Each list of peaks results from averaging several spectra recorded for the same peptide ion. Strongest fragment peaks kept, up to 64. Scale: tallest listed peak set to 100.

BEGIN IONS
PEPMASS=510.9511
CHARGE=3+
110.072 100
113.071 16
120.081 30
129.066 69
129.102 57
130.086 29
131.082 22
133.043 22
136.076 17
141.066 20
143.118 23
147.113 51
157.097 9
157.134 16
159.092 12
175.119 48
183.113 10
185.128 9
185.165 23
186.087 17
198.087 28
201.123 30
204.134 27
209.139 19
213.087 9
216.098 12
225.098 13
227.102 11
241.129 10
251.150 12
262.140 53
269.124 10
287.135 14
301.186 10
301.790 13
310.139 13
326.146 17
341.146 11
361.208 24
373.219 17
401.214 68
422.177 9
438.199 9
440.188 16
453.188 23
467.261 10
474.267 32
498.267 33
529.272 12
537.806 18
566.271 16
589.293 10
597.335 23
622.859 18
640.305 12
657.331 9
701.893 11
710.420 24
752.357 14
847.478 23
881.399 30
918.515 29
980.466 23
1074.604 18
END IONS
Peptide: GAGTGLGVAHLVHVDK
Chance of being right: 99%
PTMs: none
Chemical formula: C67H111N21O20
Calculated mass: 1529.8314 Da
Matched intensity: 48%
Bond coverage: 12 of 15
Protein match: Glucokinase (glk, P0A6V8)
Protein positions: 134-149
Order not shown by the fragments: G1-A2, G5-L6, G7-V8
What each peak is: 110.072 immonium H | 129.066 b2 | 129.102 y1-H2O | 130.086 y1-NH3 | 147.113 y1 | 157.097 int. GV | 186.087 b3 | 198.087 int. GTG-H2O | 216.098 int. GTG | 251.150 int. HL | 262.140 y2 | 269.124 b4-H2O | 287.135 b4 | 326.146 b5-H2O | 361.208 y3 | 498.267 y4 | 537.806 y10++ | 597.335 y5 | 622.859 y12++ | 701.893 y14++ | 710.420 y6 | 847.478 y7 | 918.515 y8 | 1074.604 y10

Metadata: The analysed material came from Escherichia coli. How were the ions fragmented? By HCD.